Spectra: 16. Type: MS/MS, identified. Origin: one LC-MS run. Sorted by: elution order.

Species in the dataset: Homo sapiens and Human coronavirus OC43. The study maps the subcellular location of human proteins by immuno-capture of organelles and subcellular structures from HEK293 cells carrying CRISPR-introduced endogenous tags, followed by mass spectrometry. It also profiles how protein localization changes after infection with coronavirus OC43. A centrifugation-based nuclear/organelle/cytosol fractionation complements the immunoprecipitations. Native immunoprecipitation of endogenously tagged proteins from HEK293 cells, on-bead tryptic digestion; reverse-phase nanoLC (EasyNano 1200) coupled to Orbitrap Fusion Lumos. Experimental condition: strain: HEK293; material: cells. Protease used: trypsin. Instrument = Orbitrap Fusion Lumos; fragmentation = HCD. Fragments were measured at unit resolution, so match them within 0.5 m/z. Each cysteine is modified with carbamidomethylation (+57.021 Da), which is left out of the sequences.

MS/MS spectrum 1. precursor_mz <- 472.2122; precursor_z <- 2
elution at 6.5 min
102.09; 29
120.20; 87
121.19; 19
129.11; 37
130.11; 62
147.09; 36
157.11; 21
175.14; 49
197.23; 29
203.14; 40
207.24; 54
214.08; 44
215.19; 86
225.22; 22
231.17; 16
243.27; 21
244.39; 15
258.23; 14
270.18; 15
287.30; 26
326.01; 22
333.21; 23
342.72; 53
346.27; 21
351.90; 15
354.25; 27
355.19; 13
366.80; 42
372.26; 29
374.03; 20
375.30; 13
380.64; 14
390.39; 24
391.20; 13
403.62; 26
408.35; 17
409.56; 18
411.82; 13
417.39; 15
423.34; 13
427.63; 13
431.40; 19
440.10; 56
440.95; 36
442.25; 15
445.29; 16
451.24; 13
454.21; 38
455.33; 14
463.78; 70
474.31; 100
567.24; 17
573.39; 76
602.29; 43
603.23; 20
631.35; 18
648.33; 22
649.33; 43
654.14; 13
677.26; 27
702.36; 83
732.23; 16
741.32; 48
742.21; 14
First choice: TTSSSM[Oxidation]WK
Est. probability: 90%
Fragment ions: 129.11 -> y1-H2O, 147.09 -> y1, 175.14 -> a2, 203.14 -> b2, 333.21 -> y2, 567.24 -> y4, 654.14 -> y5, 741.32 -> y6, 742.21 -> y6 13C

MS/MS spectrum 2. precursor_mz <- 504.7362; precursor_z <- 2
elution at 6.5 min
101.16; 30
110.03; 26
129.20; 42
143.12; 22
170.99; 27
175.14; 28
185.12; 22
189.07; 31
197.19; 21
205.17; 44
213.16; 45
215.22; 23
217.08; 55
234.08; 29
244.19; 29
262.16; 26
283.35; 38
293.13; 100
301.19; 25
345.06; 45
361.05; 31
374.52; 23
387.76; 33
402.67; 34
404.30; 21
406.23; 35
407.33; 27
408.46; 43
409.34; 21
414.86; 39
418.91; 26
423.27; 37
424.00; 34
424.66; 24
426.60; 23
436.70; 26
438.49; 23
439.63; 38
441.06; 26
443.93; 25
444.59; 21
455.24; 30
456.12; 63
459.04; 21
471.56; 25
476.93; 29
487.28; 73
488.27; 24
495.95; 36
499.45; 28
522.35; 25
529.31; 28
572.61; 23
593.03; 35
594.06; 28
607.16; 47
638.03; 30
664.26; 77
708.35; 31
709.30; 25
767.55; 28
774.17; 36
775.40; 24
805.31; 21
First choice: TDQAAVM[Oxidation]EK
Est. probability: 99%
Fragment ions: 189.07 -> a2, 217.08 -> b2, 345.06 -> b3, 423.27 -> y3, 487.28 -> b5, 488.27 -> b5 13C, 495.95 -> parent-H2O++, 522.35 -> y4, 593.03 -> y5, 664.26 -> y6

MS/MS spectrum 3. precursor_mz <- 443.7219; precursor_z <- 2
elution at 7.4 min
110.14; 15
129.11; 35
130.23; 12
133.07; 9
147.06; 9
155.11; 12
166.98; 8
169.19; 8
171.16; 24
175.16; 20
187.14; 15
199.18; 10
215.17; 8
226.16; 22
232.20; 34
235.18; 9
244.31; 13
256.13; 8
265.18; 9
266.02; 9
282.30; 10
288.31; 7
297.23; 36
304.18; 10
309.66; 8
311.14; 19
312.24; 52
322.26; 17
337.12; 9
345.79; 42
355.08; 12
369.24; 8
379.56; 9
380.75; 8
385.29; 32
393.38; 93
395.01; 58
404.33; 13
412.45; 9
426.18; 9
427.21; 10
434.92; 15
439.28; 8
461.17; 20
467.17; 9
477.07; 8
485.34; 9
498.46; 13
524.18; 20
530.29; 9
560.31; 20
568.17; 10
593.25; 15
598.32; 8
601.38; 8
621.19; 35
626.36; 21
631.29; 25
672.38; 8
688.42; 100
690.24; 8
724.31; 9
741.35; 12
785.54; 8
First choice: TPGAVNDGR
Est. probability: 99%
Fragment ions: 171.16 -> a2, 175.16 -> y1, 199.18 -> b2, 215.17 -> y2-NH3, 232.20 -> y2, 256.13 -> b3, 393.38 -> y8++, 426.18 -> b5, 434.92 -> parent-H2O++, 461.17 -> y4, 560.31 -> y5, 631.29 -> y6, 688.42 -> y7, 785.54 -> y8

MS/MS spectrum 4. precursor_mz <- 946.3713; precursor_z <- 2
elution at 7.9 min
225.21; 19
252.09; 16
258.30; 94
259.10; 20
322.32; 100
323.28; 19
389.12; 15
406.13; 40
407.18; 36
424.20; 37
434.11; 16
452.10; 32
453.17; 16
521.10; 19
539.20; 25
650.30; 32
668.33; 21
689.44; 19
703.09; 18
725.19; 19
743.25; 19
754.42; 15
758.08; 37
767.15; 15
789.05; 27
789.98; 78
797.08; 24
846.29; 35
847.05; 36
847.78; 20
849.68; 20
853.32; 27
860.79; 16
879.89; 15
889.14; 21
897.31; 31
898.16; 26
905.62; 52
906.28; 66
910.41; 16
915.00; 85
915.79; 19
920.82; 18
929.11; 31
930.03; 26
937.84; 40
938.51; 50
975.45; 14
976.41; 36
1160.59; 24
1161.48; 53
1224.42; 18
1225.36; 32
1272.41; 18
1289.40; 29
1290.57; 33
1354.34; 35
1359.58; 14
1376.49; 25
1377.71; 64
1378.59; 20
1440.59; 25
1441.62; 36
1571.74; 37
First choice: EANHSEGQEGSEEADM[Oxidation]R
Est. probability: 99%
Fragment ions: 322.32 -> y2, 424.20 -> a4, 434.11 -> b4-H2O, 452.10 -> b4, 521.10 -> b5-H2O, 539.20 -> b5, 650.30 -> b6-H2O, 668.33 -> b6, 725.19 -> b7, 846.29 -> y15++, 853.32 -> y7 or b8, 910.41 -> y8, 1224.42 -> y11, 1440.59 -> y13

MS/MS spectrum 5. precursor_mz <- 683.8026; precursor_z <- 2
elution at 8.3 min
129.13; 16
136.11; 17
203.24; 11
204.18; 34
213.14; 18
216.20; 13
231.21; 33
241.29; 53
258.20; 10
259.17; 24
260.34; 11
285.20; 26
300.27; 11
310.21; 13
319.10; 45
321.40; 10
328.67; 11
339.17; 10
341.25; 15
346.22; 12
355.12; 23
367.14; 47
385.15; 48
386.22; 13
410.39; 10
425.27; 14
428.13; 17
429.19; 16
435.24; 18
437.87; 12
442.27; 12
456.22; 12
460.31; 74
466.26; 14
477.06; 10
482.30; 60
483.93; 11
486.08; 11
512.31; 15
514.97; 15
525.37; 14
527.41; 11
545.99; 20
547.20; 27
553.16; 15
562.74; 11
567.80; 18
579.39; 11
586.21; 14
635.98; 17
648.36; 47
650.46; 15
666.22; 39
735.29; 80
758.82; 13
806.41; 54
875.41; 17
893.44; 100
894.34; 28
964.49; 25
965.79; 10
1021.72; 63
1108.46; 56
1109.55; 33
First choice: EESGASASTSPSEK
Est. probability: 99%
Fragment ions: 129.13 -> y1-H2O, 231.21 -> a2, 258.20 -> y2-H2O, 259.17 -> b2, 346.22 -> b3, 385.15 -> b4-H2O, 386.22 -> b4-H2O 13C, 442.27 -> y4-H2O, 456.22 -> b5-H2O, 460.31 -> y4, 547.20 -> y5, 648.36 -> y6, 735.29 -> y7, 806.41 -> y8, 875.41 -> y9-H2O, 893.44 -> y9, 894.34 -> y9 13C, 964.49 -> y10, 1021.72 -> y11, 1108.46 -> y12, 1109.55 -> y12 13C

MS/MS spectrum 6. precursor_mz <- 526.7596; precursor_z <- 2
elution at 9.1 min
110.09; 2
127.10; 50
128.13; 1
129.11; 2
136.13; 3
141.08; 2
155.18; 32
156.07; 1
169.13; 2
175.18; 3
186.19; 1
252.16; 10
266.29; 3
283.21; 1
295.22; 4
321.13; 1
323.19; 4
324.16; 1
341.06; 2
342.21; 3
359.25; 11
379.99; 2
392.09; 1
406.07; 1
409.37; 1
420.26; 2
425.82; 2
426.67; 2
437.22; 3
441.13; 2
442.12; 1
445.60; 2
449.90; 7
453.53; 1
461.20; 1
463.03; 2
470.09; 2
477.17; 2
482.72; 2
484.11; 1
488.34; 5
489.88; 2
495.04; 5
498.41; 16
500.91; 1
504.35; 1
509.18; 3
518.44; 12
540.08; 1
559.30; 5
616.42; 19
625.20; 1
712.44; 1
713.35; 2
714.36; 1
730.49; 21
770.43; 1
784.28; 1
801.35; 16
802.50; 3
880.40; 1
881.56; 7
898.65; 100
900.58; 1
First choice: GPPANGAEPSR
Est. probability: 99%
Fragment ions: 127.10 -> a2, 155.18 -> b2, 175.18 -> y1, 252.16 -> b3, 295.22 -> a4, 323.19 -> b4, 342.21 -> y3-NH3, 359.25 -> y3, 420.26 -> b5-NH3, 437.22 -> b5, 449.90 -> y9++, 477.17 -> b6-NH3, 488.34 -> y4, 498.41 -> y10++, 559.30 -> y5, 616.42 -> y6, 713.35 -> y7-NH3, 714.36 -> y7-NH3 13C, 730.49 -> y7, 801.35 -> y8, 802.50 -> y8 13C, 881.56 -> y9-NH3, 898.65 -> y9

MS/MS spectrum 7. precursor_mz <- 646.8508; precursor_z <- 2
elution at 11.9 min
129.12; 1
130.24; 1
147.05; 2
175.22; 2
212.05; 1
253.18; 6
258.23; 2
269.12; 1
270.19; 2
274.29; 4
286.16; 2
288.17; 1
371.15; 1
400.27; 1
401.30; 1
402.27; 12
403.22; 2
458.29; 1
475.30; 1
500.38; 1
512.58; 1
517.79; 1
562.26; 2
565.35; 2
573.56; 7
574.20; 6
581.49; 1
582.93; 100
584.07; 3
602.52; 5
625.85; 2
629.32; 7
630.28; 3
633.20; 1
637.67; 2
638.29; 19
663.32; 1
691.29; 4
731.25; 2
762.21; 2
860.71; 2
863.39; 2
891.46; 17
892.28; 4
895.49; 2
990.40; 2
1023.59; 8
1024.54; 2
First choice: LRYEEAEVRK
Est. probability: 99%
Fragment ions: 253.18 -> b2-NH3, 270.19 -> b2, 402.27 -> y3, 403.22 -> y3 13C, 562.26 -> b4, 602.52 -> y5, 691.29 -> b5, 731.25 -> y6, 863.39 -> a7, 891.46 -> b7, 892.28 -> b7 13C, 1023.59 -> y8, 1024.54 -> y8 13C

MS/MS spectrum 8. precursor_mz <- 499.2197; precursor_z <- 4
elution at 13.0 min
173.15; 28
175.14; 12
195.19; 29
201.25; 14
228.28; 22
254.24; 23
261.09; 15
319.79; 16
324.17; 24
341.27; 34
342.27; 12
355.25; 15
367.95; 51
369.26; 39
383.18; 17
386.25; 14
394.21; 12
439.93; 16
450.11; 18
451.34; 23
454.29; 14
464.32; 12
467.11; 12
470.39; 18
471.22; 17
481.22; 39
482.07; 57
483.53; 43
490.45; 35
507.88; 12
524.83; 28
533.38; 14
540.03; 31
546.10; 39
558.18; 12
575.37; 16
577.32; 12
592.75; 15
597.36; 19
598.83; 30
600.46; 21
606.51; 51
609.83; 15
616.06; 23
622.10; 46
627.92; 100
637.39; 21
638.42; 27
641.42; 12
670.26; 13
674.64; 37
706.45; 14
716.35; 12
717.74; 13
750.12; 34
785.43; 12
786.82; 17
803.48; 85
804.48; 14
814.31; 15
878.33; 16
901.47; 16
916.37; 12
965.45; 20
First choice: LSSAHSMSDLSGSHM[Oxidation]SSEK
Est. probability: 99%
Fragment ions: 173.15 -> a2, 201.25 -> b2, 341.27 -> b4-H2O, 367.95 -> y6++, 439.93 -> y8++, 450.11 -> y4, 483.53 -> y9++, 540.03 -> y10++, 546.10 -> y15+++, 597.36 -> y5 or y11++, 598.83 -> y17+++, 627.92 -> y18+++, 706.45 -> y13++, 716.35 -> y6-H2O, 750.12 -> y14++, 878.33 -> y8, 916.37 -> b9, 965.45 -> y9

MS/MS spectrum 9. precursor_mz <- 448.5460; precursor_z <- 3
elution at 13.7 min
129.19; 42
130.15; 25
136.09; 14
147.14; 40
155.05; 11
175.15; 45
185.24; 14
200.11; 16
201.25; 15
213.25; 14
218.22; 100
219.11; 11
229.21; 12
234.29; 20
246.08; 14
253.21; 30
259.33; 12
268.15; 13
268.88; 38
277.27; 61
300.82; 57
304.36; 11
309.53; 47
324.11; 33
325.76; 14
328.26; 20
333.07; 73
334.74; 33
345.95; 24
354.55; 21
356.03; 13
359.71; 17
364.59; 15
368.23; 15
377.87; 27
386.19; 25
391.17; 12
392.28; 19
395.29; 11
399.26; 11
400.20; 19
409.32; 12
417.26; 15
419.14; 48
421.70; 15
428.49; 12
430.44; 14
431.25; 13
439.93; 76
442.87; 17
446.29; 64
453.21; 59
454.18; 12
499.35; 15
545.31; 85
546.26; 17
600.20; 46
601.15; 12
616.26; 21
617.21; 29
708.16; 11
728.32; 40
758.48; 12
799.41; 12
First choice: DHAEM[Oxidation]QAVIDAK
Est. probability: 99%
Fragment ions: 129.19 -> y1-H2O, 147.14 -> y1, 218.22 -> y2, 253.21 -> b2, 300.82 -> b5++, 324.11 -> b3, 333.07 -> y3, 400.20 -> b7++, 442.87 -> parent-H2O+++, 446.29 -> y4, 453.21 -> b4, 454.18 -> b4 13C, 545.31 -> y5, 600.20 -> b5, 601.15 -> b5 13C, 728.32 -> b6, 799.41 -> b7

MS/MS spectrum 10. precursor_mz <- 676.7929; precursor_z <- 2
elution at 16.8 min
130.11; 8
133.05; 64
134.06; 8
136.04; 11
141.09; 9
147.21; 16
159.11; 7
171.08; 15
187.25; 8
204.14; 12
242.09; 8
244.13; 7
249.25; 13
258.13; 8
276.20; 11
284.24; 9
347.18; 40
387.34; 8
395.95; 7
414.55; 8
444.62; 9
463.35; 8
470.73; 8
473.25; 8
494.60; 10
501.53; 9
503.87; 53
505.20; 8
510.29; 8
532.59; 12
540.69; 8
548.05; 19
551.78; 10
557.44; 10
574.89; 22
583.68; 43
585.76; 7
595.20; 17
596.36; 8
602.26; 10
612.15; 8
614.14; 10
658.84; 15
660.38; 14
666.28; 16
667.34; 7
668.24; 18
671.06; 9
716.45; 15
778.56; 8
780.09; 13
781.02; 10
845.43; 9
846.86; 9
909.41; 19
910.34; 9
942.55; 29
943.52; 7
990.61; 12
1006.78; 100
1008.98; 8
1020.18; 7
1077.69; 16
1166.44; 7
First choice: ADCPENATM[Oxidation]SLK
Est. probability: 99%
Fragment ions: 130.11 -> y1-NH3, 147.21 -> y1, 159.11 -> a2, 187.25 -> b2, 242.09 -> y2-H2O, 347.18 -> y3 or b3, 503.87 -> y9++, 583.68 -> y10++, 595.20 -> y5, 596.36 -> y5 13C, 666.28 -> y6, 667.34 -> y6 13C, 909.41 -> y8, 910.34 -> y8 13C, 1006.78 -> y9, 1166.44 -> y10

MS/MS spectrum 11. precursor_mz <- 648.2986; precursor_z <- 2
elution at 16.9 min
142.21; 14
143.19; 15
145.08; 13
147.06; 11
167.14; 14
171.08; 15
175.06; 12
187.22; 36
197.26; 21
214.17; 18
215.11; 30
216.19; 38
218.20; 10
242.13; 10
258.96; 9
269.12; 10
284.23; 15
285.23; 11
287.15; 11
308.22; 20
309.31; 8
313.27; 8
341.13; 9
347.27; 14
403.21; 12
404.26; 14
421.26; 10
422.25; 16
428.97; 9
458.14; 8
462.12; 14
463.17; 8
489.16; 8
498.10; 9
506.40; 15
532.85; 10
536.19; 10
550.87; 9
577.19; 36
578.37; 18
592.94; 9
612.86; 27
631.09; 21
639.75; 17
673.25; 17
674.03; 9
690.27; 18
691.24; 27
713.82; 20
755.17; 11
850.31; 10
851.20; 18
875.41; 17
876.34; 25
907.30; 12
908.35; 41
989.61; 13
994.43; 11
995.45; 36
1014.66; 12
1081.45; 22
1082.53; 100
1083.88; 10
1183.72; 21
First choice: LTSSGCIDDATR
Est. probability: 99%
Fragment ions: 175.06 -> y1, 187.22 -> a2, 215.11 -> b2, 284.23 -> b3-H2O, 347.27 -> y3, 462.12 -> y4, 577.19 -> y5, 578.37 -> y5 13C, 673.25 -> y6-NH3, 690.27 -> y6, 850.31 -> y7, 907.30 -> y8, 994.43 -> y9, 1081.45 -> y10

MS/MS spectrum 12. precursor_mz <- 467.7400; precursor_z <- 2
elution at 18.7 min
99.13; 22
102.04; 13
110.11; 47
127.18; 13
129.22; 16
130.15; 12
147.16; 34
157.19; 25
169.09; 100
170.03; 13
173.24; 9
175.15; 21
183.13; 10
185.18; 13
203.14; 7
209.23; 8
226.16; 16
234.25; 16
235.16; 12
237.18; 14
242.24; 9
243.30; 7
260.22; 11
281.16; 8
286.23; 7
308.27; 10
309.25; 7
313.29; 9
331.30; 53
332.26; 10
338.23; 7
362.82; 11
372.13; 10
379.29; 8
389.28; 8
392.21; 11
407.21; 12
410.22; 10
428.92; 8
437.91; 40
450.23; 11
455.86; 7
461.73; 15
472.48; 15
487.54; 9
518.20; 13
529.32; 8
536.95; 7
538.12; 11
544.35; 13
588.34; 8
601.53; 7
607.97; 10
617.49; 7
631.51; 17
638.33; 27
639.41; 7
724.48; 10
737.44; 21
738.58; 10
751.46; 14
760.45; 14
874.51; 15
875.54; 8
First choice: SSEIEELK
Est. probability: 90%
Fragment ions: 129.22 -> y1-H2O, 147.16 -> y1 or a2, 157.19 -> b2-H2O, 175.15 -> b2, 242.24 -> y2-H2O, 260.22 -> y2, 286.23 -> b3-H2O, 389.28 -> y3, 518.20 -> y4, 631.51 -> y5, 760.45 -> y6

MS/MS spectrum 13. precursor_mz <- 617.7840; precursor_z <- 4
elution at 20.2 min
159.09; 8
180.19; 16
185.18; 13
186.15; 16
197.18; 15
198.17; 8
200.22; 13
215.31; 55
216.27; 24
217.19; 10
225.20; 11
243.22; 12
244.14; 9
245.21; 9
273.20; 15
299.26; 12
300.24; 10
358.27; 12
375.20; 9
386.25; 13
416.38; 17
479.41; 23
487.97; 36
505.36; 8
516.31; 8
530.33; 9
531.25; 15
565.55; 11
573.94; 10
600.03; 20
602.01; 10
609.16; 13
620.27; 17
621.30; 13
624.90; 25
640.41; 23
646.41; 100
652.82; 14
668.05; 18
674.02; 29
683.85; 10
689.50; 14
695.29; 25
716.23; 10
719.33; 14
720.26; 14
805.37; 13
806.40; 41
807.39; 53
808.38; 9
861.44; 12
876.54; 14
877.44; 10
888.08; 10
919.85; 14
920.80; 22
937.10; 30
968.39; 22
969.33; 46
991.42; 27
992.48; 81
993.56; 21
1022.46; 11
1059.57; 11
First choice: ASNIM[Oxidation]PSSSFHM[Oxidation]SPTSNEDLRK
Est. probability: 99%
Fragment ions: 159.09 -> b2, 273.20 -> b3, 386.25 -> b4, 416.38 -> y3, 516.31 -> b5-NH3, 531.25 -> y4, 573.94 -> y10++, 646.41 -> y17+++, 716.23 -> y12++, 861.44 -> y7, 876.54 -> y15++, 919.85 -> y16++, 968.39 -> y17++, 969.33 -> b18++, 1059.57 -> y9

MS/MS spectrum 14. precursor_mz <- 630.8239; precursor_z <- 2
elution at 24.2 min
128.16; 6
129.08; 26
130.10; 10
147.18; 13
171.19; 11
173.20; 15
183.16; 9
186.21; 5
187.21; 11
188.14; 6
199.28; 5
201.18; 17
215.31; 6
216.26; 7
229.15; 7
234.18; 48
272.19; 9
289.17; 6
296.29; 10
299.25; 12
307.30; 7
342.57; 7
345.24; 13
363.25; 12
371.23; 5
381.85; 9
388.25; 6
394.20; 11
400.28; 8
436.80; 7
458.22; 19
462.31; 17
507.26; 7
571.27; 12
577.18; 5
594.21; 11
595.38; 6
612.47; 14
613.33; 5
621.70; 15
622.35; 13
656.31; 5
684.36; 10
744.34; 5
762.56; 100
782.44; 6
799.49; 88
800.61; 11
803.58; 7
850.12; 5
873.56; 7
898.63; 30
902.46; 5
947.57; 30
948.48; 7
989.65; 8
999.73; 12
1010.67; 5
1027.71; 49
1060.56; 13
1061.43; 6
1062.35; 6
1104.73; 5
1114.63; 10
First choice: RDADLLDVESK
Est. probability: 99%
Fragment ions: 129.08 -> a1 or y1-H2O, 147.18 -> y1, 216.26 -> y2-H2O, 234.18 -> y2, 272.19 -> b2, 289.17 -> y5++, 345.24 -> y3-H2O, 363.25 -> y3, 400.28 -> b7++, 458.22 -> b4, 462.31 -> y4, 571.27 -> b5, 621.70 -> parent-H2O++, 684.36 -> b6, 782.44 -> b7-NH3, 799.49 -> b7, 800.61 -> b7 13C, 803.58 -> y7, 898.63 -> b8, 989.65 -> y9, 1010.67 -> b9-NH3, 1027.71 -> b9, 1104.73 -> y10, 1114.63 -> b10

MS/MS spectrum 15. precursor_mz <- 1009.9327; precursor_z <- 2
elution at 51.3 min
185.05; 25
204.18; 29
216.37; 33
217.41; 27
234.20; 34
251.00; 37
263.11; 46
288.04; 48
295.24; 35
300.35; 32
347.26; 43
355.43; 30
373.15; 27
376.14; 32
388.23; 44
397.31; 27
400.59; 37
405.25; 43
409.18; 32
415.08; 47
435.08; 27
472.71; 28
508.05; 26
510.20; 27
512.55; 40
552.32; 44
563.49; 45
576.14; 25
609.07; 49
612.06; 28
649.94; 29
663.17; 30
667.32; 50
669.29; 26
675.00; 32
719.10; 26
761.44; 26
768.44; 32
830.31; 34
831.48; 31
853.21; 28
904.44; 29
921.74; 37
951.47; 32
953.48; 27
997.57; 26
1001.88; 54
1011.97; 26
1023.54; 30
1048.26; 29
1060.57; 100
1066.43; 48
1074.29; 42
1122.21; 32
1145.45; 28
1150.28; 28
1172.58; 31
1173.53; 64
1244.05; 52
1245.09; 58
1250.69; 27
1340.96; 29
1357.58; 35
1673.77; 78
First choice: DDGLM[Oxidation]DLAINDYDFNSGK
Est. probability: 99%
Fragment ions: 204.18 -> y2, 288.04 -> b3, 373.15 -> a4, 405.25 -> y4, 552.32 -> y5, 663.17 -> b6, 667.32 -> y6, 830.31 -> y7, 1172.58 -> y10

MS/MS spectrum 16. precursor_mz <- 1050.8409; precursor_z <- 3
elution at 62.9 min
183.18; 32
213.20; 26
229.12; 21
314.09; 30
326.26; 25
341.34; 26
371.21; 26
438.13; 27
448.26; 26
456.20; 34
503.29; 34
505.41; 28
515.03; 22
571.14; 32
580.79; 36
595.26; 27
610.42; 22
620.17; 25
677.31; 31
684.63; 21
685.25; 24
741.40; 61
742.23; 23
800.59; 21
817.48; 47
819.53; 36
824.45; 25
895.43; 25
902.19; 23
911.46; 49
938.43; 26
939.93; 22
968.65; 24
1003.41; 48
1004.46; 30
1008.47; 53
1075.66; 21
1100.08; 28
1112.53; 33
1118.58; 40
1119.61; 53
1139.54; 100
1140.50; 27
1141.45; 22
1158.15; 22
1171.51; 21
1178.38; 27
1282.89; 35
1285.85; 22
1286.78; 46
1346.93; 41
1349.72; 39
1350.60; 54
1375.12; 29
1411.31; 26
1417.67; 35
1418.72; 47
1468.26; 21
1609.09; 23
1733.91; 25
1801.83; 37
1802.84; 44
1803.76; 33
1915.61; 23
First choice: RQPM[Oxidation]PDPGLMPLPDTAADLDWSNLVDAAK
Est. probability: 90%
Fragment ions: 314.09 -> b5++, 371.21 -> b6++, 448.26 -> b8++, 503.29 -> y5, 741.40 -> b6, 742.23 -> b6 13C, 817.48 -> y8, 895.43 -> b8, 1003.41 -> y9, 1004.46 -> y9 13C, 1008.47 -> b9, 1118.58 -> y10, 1139.54 -> b10, 1140.50 -> b10 13C, 1349.72 -> b12, 1417.67 -> y13, 1418.72 -> a13, 1733.91 -> b16, 1801.83 -> y17, 1802.84 -> y17 13C